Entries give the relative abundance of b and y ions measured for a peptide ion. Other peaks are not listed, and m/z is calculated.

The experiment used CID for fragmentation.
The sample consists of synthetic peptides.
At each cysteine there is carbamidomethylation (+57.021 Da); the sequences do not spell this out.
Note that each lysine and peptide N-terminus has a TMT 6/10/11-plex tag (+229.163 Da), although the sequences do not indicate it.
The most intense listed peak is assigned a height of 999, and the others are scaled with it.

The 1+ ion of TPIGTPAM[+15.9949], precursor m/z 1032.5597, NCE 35
> 331.218[90] [b1]
> 334.143[70] [y3]
> 541.355[190] [b3]
> 598.376[180] [b4]
> 699.424[999] [b5]
> 702.349[529] [y7]
> 867.514[310] [b7]

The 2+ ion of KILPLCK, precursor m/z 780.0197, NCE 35
> 376.276[200] [y1]
> 512.370[20] [b5++]
> 536.306[180] [y2]
> 587.428[599] [b1]
> 592.385[30] [b6++]
> 649.390[40] [y3]
> 700.512[490] [b2]
> 746.443[999] [y4]
> 813.596[709] [b3]
> 859.527[390] [y5]
> 910.649[10] [b4]
> 972.611[380] [y6]
> 1023.733[120] [b5]
> 1183.764[80] [b6]

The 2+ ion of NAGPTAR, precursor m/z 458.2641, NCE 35
> 175.119[652] [y1]
> 246.156[130] [y2]
> 286.661[43] [y6++]
> 344.213[478] [b1]
> 415.250[434] [b2]
> 444.257[130] [y4]
> 472.272[652] [b3]
> 501.278[434] [y5]
> 569.324[43] [b4]
> 572.315[434] [y6]
> 670.372[999] [b5]
> 741.409[869] [b6]

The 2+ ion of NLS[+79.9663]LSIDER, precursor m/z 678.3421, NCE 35
> 304.162[999] [y2]
> 344.213[60] [b1]
> 419.188[80] [y3]
> 450.197[10] [y7++]
> 457.297[80] [b2]
> 506.739[30] [y8++]
> 532.273[60] [y4]
> 619.305[170] [y5]
> 624.296[90] [b3]
> 732.389[230] [y6]
> 737.380[30] [b4]
> 824.412[10] [b5]
> 899.387[40] [y7]
> 937.496[70] [b6]
> 1012.471[40] [y8]
> 1052.523[609] [b7]
> 1181.565[50] [b8]

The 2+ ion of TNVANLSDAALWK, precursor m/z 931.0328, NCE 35
> 331.218[60] [b1]
> 376.276[260] [y1]
> 445.261[200] [b2]
> 544.329[260] [b3]
> 562.355[509] [y2]
> 615.366[220] [b4]
> 675.439[270] [y3]
> 729.409[390] [b5]
> 746.476[180] [y4]
> 817.513[999] [y5]
> 842.493[310] [b6]
> 932.540[30] [y6]
> 1019.572[390] [y7]
> 1044.552[869] [b8]
> 1115.589[190] [b9]
> 1132.656[170] [y8]
> 1186.627[330] [b10]
> 1246.699[240] [y9]
> 1299.711[360] [b11]
> 1317.736[340] [y10]
> 1416.805[60] [y11]
> 1485.790[120] [b12]
> 1530.848[90] [y12]

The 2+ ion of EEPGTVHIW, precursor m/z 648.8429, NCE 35
> 318.181[20] [y2]
> 359.213[10] [b1]
> 455.240[50] [y3]
> 488.255[50] [b2]
> 490.256[999] [b7++]
> 546.798[270] [b8++]
> 554.309[20] [y4]
> 743.377[30] [b5]
> 809.430[30] [y7]
> 842.446[220] [b6]
> 979.505[50] [b7]